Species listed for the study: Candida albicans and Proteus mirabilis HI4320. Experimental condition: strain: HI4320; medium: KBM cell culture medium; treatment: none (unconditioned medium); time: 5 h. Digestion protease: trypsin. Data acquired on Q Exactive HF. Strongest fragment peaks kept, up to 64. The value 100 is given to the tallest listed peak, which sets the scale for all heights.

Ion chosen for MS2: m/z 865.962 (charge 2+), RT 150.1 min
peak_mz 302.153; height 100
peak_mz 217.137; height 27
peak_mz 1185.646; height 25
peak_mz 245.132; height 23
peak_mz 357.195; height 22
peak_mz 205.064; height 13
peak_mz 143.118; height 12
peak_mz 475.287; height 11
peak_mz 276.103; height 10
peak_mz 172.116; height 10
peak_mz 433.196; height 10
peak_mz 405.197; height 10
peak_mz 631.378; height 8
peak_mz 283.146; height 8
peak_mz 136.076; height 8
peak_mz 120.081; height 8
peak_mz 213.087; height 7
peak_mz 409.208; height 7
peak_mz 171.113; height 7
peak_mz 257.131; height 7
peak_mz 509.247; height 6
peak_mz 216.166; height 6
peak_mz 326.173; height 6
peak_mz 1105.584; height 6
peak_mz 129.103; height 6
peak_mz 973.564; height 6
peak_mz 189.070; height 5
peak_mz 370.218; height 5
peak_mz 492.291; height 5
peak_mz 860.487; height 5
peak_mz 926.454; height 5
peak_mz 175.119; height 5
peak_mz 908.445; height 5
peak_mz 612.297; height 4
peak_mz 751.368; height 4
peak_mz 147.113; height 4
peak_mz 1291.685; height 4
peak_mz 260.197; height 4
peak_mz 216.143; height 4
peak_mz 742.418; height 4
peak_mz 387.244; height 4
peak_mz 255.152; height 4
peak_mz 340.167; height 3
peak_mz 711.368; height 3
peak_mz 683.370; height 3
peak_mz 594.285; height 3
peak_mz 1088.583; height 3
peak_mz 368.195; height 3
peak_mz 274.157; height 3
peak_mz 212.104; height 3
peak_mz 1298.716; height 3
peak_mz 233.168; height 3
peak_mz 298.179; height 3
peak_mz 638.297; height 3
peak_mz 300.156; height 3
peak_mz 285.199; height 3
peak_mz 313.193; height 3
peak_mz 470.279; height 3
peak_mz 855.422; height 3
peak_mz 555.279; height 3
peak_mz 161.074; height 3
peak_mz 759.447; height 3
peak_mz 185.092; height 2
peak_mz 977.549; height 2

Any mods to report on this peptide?
No, none to report.

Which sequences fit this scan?
MLGMIPDLTQGVSGAIK
ID confidence: firm
Alternatives: none

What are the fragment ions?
{"147.113": "y1", "260.197": "y2", "475.287": "y5", "631.378": "y7", "860.487": "y9", "973.564": "y10", "1088.583": "y11", "1185.646": "y12", "245.132": "b2", "302.153": "b3", "433.196": "b4", "129.103": "y1-H2O", "217.137": "a2", "274.157": "a3", "405.197": "a4", "143.118": "LG-CO internal", "161.074": "GM-CO internal", "171.113": "LG internal", "185.092": "PD-CO internal", "189.070": "GM internal", "213.087": "PD internal", "326.173": "IPD internal", "555.279": "PDLTQ internal", "612.297": "PDLTQG internal"}

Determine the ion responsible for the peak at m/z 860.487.
The ion at m/z 860.487 is y9, corresponding to the last 9 residues (TQGVSGAIK), charge 1+.